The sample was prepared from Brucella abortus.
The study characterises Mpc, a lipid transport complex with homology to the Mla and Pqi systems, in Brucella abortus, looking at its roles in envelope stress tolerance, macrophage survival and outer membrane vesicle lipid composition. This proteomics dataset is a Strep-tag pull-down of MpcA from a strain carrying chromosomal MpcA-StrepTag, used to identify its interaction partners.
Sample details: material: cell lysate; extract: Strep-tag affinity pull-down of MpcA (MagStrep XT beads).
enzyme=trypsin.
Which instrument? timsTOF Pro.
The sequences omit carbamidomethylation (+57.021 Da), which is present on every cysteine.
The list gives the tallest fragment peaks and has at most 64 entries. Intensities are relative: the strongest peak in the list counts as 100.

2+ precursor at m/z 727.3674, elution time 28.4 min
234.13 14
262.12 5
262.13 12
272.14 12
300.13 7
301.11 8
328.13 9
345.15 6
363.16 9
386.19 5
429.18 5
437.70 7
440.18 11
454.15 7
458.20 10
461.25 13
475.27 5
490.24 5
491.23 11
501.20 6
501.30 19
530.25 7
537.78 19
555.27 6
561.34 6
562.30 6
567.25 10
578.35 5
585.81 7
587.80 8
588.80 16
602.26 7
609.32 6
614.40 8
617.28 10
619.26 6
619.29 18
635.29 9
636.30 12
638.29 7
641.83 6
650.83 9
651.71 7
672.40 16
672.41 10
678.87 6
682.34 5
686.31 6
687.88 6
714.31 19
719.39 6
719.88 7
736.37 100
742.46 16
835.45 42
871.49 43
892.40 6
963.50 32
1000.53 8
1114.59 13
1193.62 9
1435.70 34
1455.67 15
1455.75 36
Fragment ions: 461.25: y4, 736.37: y7 +GAF, 835.45: y8 +V, 963.50: y9 +Q, 262.12: b2 +FN, 363.16: b3 +T, 491.23: b4 +Q, 619.29: b5 +Q, 587.80: y11-H2O^2+, 602.26: b5-NH3, 234.13: a2
Peptide candidates: {"FNTQQVGAFTQGR": 0.99}
Precursor mass error: +6.4 ppm | Matched intensity: 32% | Bond coverage: 6 of 12 | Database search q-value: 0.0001 | Precursor neutral mass: 1452.720 Da | Order not fixed by the main ion series: F1-N2, G7-F9, T10-R13